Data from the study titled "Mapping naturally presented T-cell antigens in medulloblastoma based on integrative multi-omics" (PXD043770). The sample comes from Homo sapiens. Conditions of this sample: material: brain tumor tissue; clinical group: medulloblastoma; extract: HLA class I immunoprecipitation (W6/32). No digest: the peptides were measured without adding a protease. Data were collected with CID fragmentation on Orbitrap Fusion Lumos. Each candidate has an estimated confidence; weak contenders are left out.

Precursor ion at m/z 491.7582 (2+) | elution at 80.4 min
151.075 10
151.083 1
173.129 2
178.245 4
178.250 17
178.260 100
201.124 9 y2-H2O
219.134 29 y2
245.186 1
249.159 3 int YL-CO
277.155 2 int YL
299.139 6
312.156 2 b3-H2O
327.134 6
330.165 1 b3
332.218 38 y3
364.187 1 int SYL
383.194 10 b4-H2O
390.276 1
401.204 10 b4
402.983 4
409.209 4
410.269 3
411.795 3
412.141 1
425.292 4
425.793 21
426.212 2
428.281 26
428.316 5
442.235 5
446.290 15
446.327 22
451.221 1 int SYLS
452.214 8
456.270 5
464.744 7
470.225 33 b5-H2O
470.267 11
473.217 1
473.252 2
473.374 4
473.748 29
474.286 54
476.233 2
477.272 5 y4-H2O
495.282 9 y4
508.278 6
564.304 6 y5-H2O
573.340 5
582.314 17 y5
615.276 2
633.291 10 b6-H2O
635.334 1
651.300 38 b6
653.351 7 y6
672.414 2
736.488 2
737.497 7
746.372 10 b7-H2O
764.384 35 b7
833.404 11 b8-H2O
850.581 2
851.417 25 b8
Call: ESIASYLSL
Probability: 99%
PTMs: none
Elemental formula: C44H71N9O16
Calculated mass: 981.5019 Da
Precursor error: -0.0 ppm
Backbone bonds with an ion: 6 of 8
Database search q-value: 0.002
Source protein: Src-like-adapter (SLA, Q13239)
Residues: 231-239
Order not fixed by the main ion series: E1-I3